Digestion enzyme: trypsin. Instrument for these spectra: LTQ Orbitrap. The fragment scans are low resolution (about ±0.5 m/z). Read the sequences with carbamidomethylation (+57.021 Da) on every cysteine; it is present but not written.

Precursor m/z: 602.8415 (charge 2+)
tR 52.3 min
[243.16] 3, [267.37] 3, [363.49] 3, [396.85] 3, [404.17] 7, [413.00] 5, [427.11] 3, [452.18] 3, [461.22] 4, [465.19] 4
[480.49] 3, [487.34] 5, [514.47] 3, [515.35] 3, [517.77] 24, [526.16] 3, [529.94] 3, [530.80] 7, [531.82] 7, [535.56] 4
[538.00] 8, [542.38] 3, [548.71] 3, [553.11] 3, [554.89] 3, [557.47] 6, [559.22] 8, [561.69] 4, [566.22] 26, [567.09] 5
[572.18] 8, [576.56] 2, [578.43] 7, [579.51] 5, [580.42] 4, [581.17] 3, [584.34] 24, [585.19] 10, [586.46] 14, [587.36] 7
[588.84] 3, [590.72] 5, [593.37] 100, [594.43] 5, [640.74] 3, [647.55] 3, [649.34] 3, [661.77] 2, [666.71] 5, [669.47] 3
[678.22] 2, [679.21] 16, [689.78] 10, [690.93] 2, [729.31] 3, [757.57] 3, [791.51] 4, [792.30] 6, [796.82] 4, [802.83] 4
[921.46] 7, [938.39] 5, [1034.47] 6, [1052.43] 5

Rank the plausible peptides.
  VALEIFQHNK(+6) [99%]

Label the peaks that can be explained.
404.17 (y3) | 679.21 (y5) | 792.30 (y6) | 526.16 (b5) | 938.39 (b8) | 1052.43 (b9) | 517.77 (y8++ or b9-H2O++) | 593.37 (precursor-H2O++)

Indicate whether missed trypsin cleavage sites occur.
The peptide contains none.

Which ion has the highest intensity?
Ion: precursor-H2O++. m/z: 593.37. Corresponds to the whole peptide after loss of water.

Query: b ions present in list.
b5, b8 and b9.